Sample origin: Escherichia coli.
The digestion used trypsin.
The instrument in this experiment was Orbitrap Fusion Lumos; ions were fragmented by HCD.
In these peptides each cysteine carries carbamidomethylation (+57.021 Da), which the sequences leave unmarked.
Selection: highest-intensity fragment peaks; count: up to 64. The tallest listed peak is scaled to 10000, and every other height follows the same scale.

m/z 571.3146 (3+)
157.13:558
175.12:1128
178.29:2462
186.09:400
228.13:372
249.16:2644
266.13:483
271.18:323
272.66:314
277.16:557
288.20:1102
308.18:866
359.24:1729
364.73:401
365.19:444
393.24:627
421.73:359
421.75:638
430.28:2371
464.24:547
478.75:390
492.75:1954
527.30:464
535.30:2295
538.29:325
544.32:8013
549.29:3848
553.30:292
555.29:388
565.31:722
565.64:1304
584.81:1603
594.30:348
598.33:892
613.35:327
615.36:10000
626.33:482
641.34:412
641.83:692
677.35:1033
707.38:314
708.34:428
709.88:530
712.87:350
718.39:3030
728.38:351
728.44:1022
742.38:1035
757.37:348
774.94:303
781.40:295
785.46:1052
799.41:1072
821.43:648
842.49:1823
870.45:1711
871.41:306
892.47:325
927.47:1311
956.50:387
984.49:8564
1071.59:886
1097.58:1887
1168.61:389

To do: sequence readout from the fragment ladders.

Charge 3+ and m/z 571.3146 put the neutral mass of the precursor at 1710.922 Da.

Start at 19.018 (water plus a proton) and follow the y series from the C-terminus:
y1 175.12: +156.10 = R
y2 288.20: +113.08 = L/I
y3 359.24: +71.04 = A
y4 430.28: +71.04 = A
y5 544.32: +114.04 = N
y6 615.36: +71.04 = A
y7 728.44: +113.08 = L/I
y8 785.46: +57.02 = G
y9 842.49: +57.03 = G
y? 1071.59: +229.10 = tentatively Q + T, order unknown
How far from the last y ion to MH+? 640.34 = a gap that this step does not resolve

b series, read from the N-terminus, beginning at a proton (1.007):
b2 277.16: +276.15 = tentatively L/I + Y, order unknown
b? 641.34: +364.18 = a gap that this step does not resolve
b? 728.38: +87.04 = S
b? 799.41: +71.03 = A
b? 870.45: +71.04 = A
b? 927.47: +57.02 = G
b? 984.49: +57.02 = G
b? 1097.58: +113.09 = L/I
b? 1168.61: +71.03 = A

Partial sequence: [gap 276.15][gap 364.18]SAAGGLANAALR. Read L as L or I.

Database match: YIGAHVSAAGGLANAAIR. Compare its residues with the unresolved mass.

276.15 Da is YI, whose residues add up to 276.147.
364.18 Da is GAHV, whose residues add up to 364.186.
Its calculated mass is 1710.917 Da, and the precursor gives 1710.922.

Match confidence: 99%
Peaks accounted for: 175.12 -> y1 | 288.20 -> y2 | 359.24 -> y3 | 430.28 -> y4 | 544.32 -> y5 | 272.66 -> y5++ | 615.36 -> y6 | 308.18 -> y6++ | 728.44 -> y7 | 364.73 -> y7++ | 785.46 -> y8 | 393.24 -> y8++ | 842.49 -> y9 | 421.75 -> y9++ | 1071.59 -> y12 | 718.39 -> y16++ | 774.94 -> y17++ | 277.16 -> b2 | 641.34 -> b6 | 728.38 -> b7 | 799.41 -> b8 | 870.45 -> b9 | 927.47 -> b10 | 464.24 -> b10++ | 984.49 -> b11 | 492.75 -> b11++ | 1097.58 -> b12 | 549.29 -> b12++ | 1168.61 -> b13 | 584.81 -> b13++ | 641.83 -> b14++ | 677.35 -> b15++ | 712.87 -> b16++ | 271.18 -> y2-NH3 | 527.30 -> y5-NH3 | 598.33 -> y6-NH3 | 709.88 -> y16-NH3++ | 781.40 -> b8-H2O | 249.16 -> a2 | 613.35 -> a6 | 956.50 -> a11 | 565.31 -> precursor-H2O+++ | 565.64 -> precursor-NH3+++ | 186.09 -> internal AN | 228.13 -> internal GGL | 266.13 -> internal GAH | 365.19 -> internal GAHV